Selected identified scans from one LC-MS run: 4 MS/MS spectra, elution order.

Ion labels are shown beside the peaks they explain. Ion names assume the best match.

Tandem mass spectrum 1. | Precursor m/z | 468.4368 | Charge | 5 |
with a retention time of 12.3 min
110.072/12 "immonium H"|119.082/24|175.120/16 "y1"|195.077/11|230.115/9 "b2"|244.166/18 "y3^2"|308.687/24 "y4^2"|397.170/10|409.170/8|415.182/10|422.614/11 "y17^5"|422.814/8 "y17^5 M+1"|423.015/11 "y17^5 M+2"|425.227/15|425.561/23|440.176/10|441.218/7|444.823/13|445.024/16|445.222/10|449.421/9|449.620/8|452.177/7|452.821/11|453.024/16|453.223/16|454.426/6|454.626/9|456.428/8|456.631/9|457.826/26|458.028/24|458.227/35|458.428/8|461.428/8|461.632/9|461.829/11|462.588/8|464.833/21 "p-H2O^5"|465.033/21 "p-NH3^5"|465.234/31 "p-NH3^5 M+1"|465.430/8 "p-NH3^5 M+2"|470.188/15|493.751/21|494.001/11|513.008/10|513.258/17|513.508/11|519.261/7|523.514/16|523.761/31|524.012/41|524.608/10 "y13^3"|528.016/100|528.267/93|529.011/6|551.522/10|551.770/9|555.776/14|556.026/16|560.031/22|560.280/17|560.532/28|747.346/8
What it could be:
1) TQHERDLQGRDEAGEERRR | good

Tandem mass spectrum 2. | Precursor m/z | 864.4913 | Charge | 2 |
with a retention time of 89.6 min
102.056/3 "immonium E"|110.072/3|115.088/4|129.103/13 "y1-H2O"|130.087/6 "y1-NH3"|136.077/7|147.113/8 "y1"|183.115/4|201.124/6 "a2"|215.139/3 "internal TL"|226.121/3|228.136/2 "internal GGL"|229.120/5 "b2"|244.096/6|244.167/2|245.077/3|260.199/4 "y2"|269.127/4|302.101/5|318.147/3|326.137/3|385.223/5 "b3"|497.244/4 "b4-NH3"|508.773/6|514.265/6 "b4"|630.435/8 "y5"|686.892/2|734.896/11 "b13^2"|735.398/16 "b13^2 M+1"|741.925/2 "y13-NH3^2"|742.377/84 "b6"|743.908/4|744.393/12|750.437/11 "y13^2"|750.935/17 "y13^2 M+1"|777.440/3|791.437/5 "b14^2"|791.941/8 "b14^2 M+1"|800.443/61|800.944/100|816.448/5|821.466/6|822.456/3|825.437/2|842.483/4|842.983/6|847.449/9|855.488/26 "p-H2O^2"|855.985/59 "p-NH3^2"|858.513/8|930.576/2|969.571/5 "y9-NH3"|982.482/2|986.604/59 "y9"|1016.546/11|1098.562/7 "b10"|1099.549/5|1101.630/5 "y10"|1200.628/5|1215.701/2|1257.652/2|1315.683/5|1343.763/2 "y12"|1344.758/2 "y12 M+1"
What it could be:
1) VEREIDGGLETLRLK | firm

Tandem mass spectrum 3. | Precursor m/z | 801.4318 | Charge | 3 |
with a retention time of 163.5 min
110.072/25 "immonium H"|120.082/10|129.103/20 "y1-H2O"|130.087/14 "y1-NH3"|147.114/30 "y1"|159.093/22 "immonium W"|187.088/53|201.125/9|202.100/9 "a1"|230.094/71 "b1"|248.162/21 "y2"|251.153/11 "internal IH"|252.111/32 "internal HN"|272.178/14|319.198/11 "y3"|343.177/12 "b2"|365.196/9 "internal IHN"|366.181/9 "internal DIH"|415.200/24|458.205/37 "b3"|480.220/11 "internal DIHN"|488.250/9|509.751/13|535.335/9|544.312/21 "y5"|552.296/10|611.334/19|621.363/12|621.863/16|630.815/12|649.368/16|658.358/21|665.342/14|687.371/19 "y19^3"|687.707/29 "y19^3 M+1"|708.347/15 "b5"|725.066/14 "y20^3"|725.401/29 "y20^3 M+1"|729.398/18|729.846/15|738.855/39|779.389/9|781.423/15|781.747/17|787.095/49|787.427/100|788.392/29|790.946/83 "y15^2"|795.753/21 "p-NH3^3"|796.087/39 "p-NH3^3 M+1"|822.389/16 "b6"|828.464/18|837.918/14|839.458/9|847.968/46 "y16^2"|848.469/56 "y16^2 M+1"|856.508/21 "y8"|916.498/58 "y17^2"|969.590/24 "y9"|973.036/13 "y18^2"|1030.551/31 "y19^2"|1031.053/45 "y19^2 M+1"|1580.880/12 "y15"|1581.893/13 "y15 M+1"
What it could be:
1) [Carbamyl]-WIDIHNPATNEVIGRVPQATK | firm

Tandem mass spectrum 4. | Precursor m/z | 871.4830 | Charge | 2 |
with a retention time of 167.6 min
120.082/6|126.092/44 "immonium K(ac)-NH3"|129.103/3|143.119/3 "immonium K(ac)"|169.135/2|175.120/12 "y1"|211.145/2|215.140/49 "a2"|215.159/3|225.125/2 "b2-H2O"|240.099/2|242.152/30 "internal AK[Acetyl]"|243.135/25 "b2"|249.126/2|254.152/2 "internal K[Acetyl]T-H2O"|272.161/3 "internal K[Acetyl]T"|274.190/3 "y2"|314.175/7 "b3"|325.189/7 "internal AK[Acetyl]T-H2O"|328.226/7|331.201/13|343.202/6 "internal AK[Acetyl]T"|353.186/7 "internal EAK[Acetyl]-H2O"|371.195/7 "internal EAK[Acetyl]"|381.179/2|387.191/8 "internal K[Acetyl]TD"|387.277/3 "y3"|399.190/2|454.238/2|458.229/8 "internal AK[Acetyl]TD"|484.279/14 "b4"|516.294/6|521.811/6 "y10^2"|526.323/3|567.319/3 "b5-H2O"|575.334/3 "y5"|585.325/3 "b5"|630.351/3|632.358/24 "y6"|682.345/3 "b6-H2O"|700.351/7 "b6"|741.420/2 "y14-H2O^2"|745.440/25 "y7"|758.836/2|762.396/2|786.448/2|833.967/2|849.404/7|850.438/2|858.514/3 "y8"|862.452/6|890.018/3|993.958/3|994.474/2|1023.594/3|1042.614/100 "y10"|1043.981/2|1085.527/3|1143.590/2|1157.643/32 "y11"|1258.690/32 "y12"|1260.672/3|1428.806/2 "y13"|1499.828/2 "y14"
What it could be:
1) LEAK[Acetyl]TDPSILGGMIVR | firm

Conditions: Organism of origin: Homo sapiens. Proteins analysed by LC-MS/MS on a Q Exactive. Sample conditions: method: Q Exactive, LC-MS/MS. Proteolysis: trypsin. Dissociation method: HCD.